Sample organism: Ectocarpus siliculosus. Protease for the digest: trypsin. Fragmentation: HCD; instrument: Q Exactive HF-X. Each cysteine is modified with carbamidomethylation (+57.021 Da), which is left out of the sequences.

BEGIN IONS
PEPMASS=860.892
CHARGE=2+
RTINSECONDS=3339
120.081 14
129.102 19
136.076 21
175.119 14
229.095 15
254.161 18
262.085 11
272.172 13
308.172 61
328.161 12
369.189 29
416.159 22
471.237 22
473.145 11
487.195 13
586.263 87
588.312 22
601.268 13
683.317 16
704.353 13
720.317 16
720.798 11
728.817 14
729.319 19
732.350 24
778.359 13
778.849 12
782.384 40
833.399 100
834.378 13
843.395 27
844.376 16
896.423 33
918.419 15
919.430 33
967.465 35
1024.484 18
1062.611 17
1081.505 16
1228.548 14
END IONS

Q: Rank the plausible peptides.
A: VAHYDPVNAGGM[+15.9949]NNVF (firm)

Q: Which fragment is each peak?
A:
120.081,imm. F
136.076,imm. Y
229.095,NN internal
262.085,M[+15.9949]N internal
308.172,b3
328.161,NNV internal
416.159,HYD internal
471.237,b4
487.195,AHYD internal
586.263,b5
683.317,b6
728.817,b14^2+
729.319,b14^2+ isotope
778.359,b15^2+
782.384,b7
896.423,b8
967.465,b9
1024.484,b10
1081.505,b11
1228.548,b12

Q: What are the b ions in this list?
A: b3, b4, b5, b6, b7, b8, b9, b10, b11, b12, b14 and b15.

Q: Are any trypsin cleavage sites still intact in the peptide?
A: No site was missed.

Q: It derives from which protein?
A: SHSP domain-containing protein (Esi_0255_0014, D7FTP7), residues 214 to 229.